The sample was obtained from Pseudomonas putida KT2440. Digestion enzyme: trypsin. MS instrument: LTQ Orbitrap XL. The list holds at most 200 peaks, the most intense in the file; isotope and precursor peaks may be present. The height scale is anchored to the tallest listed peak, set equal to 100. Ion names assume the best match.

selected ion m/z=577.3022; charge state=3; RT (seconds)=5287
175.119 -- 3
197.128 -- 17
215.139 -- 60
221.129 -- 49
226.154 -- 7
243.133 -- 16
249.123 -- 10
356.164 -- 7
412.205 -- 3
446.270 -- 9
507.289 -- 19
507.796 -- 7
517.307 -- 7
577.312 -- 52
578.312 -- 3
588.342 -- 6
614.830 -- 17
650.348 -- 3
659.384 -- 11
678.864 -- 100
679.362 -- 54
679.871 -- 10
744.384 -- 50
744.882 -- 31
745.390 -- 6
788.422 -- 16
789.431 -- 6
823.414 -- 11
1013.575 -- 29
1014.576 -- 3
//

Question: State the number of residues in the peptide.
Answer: 17 residues long.

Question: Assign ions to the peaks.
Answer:
m/z 175.119: y_1 +R
m/z 446.270: y_4 +GTI
m/z 517.307: y_5 +A
m/z 588.342: y_6 +A
m/z 659.384: y_7 +A
m/z 788.422: y_8 +E
m/z 1013.575: y_10 +PK
m/z 507.289: y_10^2
m/z 614.830: y_12^2 +TN
m/z 650.348: y_13^2 +A
m/z 678.864: y_14^2 +G
m/z 744.384: y_15^2 +M
m/z 243.133: b_2 +EL
m/z 356.164: b_3-H2O
m/z 215.139: a_2
m/z 226.154: int. PK
m/z 679.362: y_14^2 iso1
m/z 744.882: y_15^2 iso1
m/z 789.431: y_8 iso1
m/z 1014.576: y_10 iso1

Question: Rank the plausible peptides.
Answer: ELMGATNPKEAAAGTIR
Posterior probability: 99%
Lower-ranked matches: none close

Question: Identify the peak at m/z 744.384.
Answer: m/z 744.384 is identified as y_15^2, representing the last 15 residues (MGATNPKEAAAGTIR), charge 2+.

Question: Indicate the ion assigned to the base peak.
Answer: m/z 678.864 = y_14^2; the last 14 residues (GATNPKEAAAGTIR), charge 2+.

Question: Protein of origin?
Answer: Nucleoside diphosphate kinase (ndk, Q88PK1), residues 88 to 104.

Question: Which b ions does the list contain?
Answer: b2.